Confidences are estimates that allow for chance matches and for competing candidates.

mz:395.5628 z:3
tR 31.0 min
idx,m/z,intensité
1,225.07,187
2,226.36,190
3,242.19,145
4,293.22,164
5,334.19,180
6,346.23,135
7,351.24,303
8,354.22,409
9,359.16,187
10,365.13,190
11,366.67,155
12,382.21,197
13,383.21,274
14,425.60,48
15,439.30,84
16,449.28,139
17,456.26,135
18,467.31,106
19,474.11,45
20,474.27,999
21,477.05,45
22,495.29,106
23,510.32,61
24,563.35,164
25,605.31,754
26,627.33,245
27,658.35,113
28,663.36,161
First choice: LKAPGIMEAVR
Estimated confidence: 0.90
Elemental formula: C52H93N15O14S; Precursor error: -6.9 ppm; Intensity explained: 41%; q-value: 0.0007; Neutral mass: 1183.667 Da
Assignments:
474.27 → y4
605.31 → y5
242.19 → b2
467.31 → b5
456.26 → b9++
449.28 → b5-H2O
563.35 → b6-NH3

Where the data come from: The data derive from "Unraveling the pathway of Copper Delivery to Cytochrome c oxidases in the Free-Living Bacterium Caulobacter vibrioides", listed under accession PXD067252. The analysed material came from Caulobacter vibrioides NA1000. Recorded for this sample: strain: NA1000; material: whole cells. Protease used: trypsin. Note that the instrument was timsTOF Pro.